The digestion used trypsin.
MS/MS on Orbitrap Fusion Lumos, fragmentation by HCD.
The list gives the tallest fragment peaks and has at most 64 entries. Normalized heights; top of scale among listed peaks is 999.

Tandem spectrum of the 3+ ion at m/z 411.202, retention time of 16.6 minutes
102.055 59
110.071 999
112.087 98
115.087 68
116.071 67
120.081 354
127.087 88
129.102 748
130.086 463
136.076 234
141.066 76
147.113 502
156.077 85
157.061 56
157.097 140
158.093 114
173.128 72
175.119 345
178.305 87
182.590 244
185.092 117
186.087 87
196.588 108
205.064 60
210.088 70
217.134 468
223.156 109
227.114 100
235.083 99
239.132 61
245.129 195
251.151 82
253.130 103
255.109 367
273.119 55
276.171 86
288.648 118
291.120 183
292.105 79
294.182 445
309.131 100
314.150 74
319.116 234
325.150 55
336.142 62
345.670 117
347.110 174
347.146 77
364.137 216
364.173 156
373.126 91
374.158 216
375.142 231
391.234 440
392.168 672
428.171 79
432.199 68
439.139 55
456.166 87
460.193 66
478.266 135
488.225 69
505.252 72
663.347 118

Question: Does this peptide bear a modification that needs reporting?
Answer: Yes, the following: oxidation on M1.

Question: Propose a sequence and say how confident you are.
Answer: M(+15.99)GNHIANSPFK
P(correct): 0.99

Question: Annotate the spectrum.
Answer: y1 at 147.113, y2 at 294.182, y3 at 391.234, y4 at 478.266, y6 at 663.347, b2 at 205.064, b4 at 456.166, y1-H2O at 129.102, y1-NH3 at 130.086, y2-H2O at 276.171, b2-CH4SO at 141.066, b3-CH4SO at 255.109, b4-CH4SO at 392.168, b4-NH3 at 439.139, b5-CH4SO at 505.252, a4 at 428.171, int ANS at 273.119, int GNH at 309.131, H immonium at 110.071, F immonium at 120.081

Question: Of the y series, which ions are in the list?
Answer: y1, y2, y3, y4 and y6.